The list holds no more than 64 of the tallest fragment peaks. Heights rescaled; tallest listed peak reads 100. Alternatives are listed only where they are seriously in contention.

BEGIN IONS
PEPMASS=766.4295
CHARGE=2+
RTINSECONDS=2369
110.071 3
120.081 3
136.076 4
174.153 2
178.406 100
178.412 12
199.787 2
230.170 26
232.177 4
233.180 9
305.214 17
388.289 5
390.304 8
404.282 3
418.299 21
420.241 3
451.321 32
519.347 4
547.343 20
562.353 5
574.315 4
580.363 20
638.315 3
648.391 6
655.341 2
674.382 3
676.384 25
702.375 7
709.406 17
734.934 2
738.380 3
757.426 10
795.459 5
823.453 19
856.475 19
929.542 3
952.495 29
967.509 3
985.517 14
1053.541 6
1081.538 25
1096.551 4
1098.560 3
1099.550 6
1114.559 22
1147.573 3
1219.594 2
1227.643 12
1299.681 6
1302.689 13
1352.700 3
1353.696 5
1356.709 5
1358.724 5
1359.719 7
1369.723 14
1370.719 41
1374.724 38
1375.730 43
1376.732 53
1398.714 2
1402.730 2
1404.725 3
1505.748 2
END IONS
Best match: (+304.21)-LEEFEEK(+304.21) - very strong
Mods: a TMTpro tag on the N-terminus and a TMTpro tag on K7; Calculated mass: 1530.8427 Da; Precursor mass error: +1.2 ppm; Intensity explained: 41%; Bonds covered: 6 of 6; Protein: Protein diaphanous homolog 3 (DIAPH3, Q9NSV4); Residues the ladder does not order: none
What each peak is: 451.321 -> y1 | 952.495 -> b5 | 1081.538 -> b6 | 676.384 -> b3 | 1114.559 -> y6 | 418.299 -> b1 | 547.343 -> b2 | 580.363 -> y2 | 823.453 -> b4 | 856.475 -> y4 | 305.214 -> tag ion | 709.406 -> y3 | 985.517 -> y5 | 757.426 -> p-H2O++ | 390.304 -> a1 | 1053.541 -> a6 | 648.391 -> a3 | 562.353 -> y2-H2O | 795.459 -> a4 | 1096.551 -> y6-H2O | 519.347 -> a2 | 120.081 -> immonium F | 967.509 -> y5-H2O

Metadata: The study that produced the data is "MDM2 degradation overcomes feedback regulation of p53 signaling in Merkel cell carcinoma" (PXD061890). Taxonomy: Homo sapiens. The protease used was trypsin. The instrument was Orbitrap Fusion Lumos, and the fragmentation method was HCD.